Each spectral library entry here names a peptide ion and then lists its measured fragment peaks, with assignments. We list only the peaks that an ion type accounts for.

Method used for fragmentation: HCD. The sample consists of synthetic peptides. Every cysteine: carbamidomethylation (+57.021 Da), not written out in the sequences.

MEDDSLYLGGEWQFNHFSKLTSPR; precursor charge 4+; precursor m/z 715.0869
(110.071 239)(immonium H) (120.081 462)(immonium F) (136.076 999)(immonium Y) (159.091 610)(immonium W)
(171.112 84)(int LG) (173.128 95)(int SL-CO) (175.119 174)(y1) (187.070 69)(int GE)
(201.123 139)(int SL) (231.060 81)(int DD) (233.095 240)(a2) (244.091 96)(int GGE)
(249.159 216)(int LY-CO) (255.145 112)(y2-NH3) (261.091 183)(b2) (272.171 168)(y2)
(277.154 74)(int LY) (300.083 165)(int DDS-H2O) (315.144 141)(int WQ) (318.092 145)(int DDS)
(359.204 128)(y3) (376.115 84)(b3) (399.176 73)(int FNH) (431.175 72)(int DDSL)
(460.252 212)(y4) (536.798 77)(y9²⁺) (573.336 221)(y5) (667.354 120)(y11²⁺)
(701.441 89)(y6) (722.373 84)(y12-H2O²⁺) (722.875 151)(y12-NH3²⁺) (788.460 335)(y7)
(824.433 113)(y13²⁺) (824.932 134)(y13²⁺ 13C) (917.472 73)(y15²⁺) (935.534 306)(y8)
(937.467 82)(y16-NH3²⁺) (945.972 198)(y16²⁺) (1072.593 204)(y9) (1186.630 149)(y10)
(1333.694 127)(y11)
Assignment confidence: very strong, 99%